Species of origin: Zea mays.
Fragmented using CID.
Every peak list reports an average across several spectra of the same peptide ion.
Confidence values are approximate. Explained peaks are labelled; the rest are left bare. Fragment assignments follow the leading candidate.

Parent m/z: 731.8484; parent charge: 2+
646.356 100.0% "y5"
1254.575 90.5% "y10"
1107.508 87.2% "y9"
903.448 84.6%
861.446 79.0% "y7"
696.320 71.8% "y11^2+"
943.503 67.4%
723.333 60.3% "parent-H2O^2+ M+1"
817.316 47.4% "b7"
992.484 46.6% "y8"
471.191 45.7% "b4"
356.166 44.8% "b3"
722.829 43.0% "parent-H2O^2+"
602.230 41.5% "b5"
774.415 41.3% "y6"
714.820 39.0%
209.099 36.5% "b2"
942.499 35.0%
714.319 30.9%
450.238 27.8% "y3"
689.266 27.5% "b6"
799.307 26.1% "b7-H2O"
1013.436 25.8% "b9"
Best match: AHFDMSQPVFQR (0.99)
Elemental formula: C65H95N19O18S